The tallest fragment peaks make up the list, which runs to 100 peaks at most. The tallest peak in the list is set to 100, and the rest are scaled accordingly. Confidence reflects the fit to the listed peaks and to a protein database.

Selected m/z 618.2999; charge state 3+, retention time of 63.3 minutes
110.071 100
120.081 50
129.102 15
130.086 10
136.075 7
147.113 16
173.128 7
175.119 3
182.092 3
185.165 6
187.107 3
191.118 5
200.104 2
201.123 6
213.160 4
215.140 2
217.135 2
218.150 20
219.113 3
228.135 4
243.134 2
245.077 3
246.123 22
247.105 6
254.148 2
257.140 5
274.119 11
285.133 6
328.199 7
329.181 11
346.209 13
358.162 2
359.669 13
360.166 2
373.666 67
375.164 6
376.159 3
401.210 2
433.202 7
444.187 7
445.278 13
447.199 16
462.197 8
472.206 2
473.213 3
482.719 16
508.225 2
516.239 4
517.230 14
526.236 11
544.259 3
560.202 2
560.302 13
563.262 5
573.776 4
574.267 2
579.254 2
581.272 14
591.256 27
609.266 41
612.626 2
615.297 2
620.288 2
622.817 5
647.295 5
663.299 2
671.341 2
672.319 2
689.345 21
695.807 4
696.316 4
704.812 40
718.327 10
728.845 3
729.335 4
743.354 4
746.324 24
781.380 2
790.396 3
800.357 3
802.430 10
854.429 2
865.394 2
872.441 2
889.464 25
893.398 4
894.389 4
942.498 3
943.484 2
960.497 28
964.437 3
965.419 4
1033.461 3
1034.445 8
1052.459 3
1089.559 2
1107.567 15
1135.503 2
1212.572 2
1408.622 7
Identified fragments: H immonium (110.071), F immonium (120.081), y1-H2O (129.102), y1-NH3 (130.086), Y immonium (136.075), y1 (147.113), int. FA-CO (191.118), int. QA (200.104), y2-NH3 (201.123), int. LE-CO (215.140), y2 (218.150), int. FA (219.113), int. VQ (228.135), int. LE (243.134), int. ED (245.077), int. FH-CO (257.140), b2-H2O (274.119), int. FH (285.133), y3-H2O (328.199), y3-NH3 (329.181), y3 (346.209), int. LED (358.162), b6^2+ (373.666), b3 (375.164), b4-H2O (444.187), y4 (445.278), b7^2+ (447.199), b4 (462.197), int. EDVQ (472.206), b8^2+ (482.719), b9-H2O^2+ (517.230), b9^2+ (526.236), y5 (560.302), b10-H2O^2+ (573.776), b10-NH3^2+ (574.267), a5 (581.272), b5-H2O (591.256), b5 (609.266), p-NH3^3+ (612.626), y11^2+ (622.817), b11^2+ (647.295), y6-H2O (671.341), y6-NH3 (672.319), y6 (689.345), b12-H2O^2+ (695.807), b12^2+ (704.812), a6 (718.327), b6 (746.324), y14^2+ (781.380), y7 (802.430), a7 (865.394), y8-NH3 (872.441), y8 (889.464), b7 (893.398), y9-H2O (942.498), y9 (960.497), b8 (964.437), b9-H2O (1033.461), b9-NH3 (1034.445), y10-H2O (1089.559), y10 (1107.567), b12 (1408.622)
Interpretation: QYT[Dehydrated]SFHFASLEDVQAK, toss-up; QYTS[Dehydrated]FHFASLEDVQAK, long shot
Species: Homo sapiens
Observed mass: 1851.878 Da

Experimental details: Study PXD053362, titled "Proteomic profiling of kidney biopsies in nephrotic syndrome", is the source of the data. Sampled organism(s): Homo sapiens. Experimental condition: material: laser-microdissected kidney biopsy tissue (FFPE); clinical group: idiopathic nephrotic syndrome. The digestion used trypsin. The mass spectrometer used was Orbitrap Exploris 480, with HCD as the fragmentation method.